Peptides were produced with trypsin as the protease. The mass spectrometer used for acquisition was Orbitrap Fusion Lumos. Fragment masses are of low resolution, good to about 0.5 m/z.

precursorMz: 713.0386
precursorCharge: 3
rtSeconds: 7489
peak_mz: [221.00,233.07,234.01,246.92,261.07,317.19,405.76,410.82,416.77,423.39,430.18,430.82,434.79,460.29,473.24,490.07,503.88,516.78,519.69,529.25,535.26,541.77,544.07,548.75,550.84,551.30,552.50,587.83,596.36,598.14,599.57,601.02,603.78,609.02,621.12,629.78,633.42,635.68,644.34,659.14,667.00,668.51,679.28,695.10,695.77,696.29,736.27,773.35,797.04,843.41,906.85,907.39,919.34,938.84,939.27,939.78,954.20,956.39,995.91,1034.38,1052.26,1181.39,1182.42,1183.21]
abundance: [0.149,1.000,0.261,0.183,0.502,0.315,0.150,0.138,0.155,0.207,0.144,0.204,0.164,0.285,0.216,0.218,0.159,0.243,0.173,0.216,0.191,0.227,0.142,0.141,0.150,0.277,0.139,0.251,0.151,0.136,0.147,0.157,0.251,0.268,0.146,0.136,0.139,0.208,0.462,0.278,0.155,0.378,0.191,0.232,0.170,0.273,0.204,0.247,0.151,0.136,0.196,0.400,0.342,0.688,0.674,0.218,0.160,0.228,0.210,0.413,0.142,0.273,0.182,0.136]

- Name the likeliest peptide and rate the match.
  FLADKPNGLFDM[+15.9949]QDVLGLK, confident

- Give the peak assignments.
  a2 at 233.07, b2 at 261.07, y3 at 317.19, y4 at 430.18, y8²⁺ at 460.29, y5 at 529.25, y6 at 644.34, b8 at 843.41, y8 at 919.34, y17²⁺ at 938.84, b9 at 956.39, b18²⁺ or y18²⁺ at 995.91, y9 at 1034.38, y10 at 1181.39, y10 isotope at 1182.42

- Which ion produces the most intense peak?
  You are looking at a2 at m/z 233.07, which corresponds to the first 2 residues (FL), charge 1+, minus CO.

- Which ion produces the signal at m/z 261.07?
  At m/z 261.07: b2, corresponding to the first 2 residues (FL), charge 1+.